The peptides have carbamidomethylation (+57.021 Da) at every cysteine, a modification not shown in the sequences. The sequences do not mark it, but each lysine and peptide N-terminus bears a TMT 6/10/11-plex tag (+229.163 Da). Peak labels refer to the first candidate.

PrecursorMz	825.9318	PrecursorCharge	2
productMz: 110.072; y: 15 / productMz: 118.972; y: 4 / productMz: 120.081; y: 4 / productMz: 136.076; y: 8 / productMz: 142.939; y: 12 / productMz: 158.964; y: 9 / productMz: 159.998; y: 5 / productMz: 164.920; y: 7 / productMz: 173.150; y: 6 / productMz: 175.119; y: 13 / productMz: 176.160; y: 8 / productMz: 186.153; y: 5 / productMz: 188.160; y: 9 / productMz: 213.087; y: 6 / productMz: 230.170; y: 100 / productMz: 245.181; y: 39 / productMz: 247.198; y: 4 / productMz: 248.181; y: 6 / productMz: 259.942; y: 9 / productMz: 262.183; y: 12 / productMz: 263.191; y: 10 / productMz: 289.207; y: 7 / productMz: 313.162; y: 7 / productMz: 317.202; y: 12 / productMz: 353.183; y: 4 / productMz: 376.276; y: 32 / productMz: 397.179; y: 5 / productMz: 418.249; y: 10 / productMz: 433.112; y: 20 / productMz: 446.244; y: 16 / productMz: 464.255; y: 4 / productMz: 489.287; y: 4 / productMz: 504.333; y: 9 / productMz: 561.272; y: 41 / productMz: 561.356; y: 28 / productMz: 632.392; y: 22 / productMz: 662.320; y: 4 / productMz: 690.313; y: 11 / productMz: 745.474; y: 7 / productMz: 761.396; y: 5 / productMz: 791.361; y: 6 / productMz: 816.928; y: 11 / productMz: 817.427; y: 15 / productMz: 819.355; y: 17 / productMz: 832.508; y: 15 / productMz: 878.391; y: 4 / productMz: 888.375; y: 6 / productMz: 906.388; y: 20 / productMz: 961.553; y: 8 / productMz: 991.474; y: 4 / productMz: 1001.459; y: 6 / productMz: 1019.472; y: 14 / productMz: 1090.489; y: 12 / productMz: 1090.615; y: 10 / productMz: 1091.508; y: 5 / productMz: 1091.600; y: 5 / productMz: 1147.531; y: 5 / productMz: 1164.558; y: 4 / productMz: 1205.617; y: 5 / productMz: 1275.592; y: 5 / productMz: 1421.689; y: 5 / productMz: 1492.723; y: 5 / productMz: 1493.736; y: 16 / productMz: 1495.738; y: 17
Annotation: 376.276 [y1 +K]; 504.333 [y2 +Q]; 561.356 [y3 +G]; 632.392 [y4 +A]; 745.474 [y5 +L]; 832.508 [y6 +S]; 961.553 [y7 +E]; 1205.617 [y9 +DE]; 317.202 [b1 +S]; 446.244 [b2 +E]; 561.272 [b3 +D]; 690.313 [b4 +E]; 819.355 [b5 +E]; 906.388 [b6 +S]; 1019.472 [b7 +L]; 1147.531 [b9 +AG]; 1275.592 [b10 +Q]; 888.375 [b6-H2O]; 1001.459 [b7-H2O]; 289.207 [a1]; 418.249 [a2]; 662.320 [a4]; 791.361 [a5]; 878.391 [a6]; 991.474 [a7]; 816.928 [prec-H2O^2+]; 230.170 [tag ion]; 817.427 [prec-H2O^2+ isotope]
Match: SEDEESLAGQK (99%)
Mods: only the fixed ones
Chemical formula: C63[13C]8H117N15[15N]2O27
Precursor mass error: -1.4 ppm
Bond coverage: 10 of 10
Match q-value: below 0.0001
Measured neutral mass: 1649.849 Da

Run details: Species: Mus musculus. Sample conditions: material: CD4+ T cell blasts; extract: streptavidin affinity purification; mixed: p110δ-AviTag vs control pull-down, unstimulated vs TCR-stimulated. Digestion: trypsin. Measured on Q Exactive Plus (HCD).